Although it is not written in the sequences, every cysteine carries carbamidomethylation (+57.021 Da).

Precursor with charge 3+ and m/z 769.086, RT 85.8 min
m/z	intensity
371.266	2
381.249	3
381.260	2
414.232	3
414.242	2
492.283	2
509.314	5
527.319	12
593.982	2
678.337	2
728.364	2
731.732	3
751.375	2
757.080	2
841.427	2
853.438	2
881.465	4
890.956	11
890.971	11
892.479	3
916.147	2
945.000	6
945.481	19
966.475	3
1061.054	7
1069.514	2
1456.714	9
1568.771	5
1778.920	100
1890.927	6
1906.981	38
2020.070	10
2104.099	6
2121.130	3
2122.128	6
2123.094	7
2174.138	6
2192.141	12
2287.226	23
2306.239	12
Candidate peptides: {"IATIQPLITWVDTEHNAVQR": "99%"}
Elemental formula: C103H165N29O31 | Calculated monoisotopic mass: 2304.2226 Da | Cleavages seen: 10 of 19 | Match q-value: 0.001 | Order taken from the database: T9-V11, D12-T13, E14-R20
Peaks accounted for: 381.249 b4-18, 414.232 int ATIQ, 509.314 b5-18, 527.319 b5, 728.364 y12^2+, 841.427 y14^2+, 853.438 y7, 881.465 y15-17^2+, 945.000 y16-18^2+, 945.481 y16-17^2+, 1061.054 y18^2+, 1069.514 y9, 1568.771 y13, 1778.920 y15, 1906.981 y16, 2020.070 y17, 2104.099 y18-17, 2121.130 y18, 2122.128 y18 13C, 2174.138 y19-18, 2192.141 y19

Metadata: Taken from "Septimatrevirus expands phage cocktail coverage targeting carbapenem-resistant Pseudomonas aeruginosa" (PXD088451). The digestion used trypsin. Measured on timsTOF HT.